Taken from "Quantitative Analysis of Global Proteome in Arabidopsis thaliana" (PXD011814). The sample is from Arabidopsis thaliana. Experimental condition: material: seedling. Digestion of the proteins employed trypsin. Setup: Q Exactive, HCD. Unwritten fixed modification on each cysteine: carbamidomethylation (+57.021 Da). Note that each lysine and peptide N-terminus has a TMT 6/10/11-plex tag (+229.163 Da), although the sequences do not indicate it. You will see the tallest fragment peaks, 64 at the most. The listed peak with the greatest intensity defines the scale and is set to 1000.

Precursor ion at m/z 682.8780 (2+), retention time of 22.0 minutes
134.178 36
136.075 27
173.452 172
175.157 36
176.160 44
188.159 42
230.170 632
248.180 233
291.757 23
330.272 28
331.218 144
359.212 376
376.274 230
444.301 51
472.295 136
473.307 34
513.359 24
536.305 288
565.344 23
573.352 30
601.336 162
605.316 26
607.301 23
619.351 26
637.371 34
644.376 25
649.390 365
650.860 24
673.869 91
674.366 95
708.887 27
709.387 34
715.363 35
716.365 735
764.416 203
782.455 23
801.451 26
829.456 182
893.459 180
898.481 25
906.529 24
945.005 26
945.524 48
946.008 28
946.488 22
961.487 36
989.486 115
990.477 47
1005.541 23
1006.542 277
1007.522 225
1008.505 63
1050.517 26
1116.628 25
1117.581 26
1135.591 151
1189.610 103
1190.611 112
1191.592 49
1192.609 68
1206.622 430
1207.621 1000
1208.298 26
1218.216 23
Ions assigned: 230.17 = cleaved tag, 331.22 = a1, 359.21 = b1, 376.27 = y1, 444.30 = a2, 472.30 = b2, 536.31 = y2, 601.34 = b3, 649.39 = y3, 673.87 = parent-H2O²⁺, 674.37 = parent-NH3²⁺, 716.37 = b4, 764.42 = y4, 801.45 = a5, 829.46 = b5, 893.46 = y5, 961.49 = a6, 989.49 = b6, 1006.54 = y6
Top hit: ELEDICK
Assignment confidence: good, 95%
Also possible: none
Intensity explained: 55%
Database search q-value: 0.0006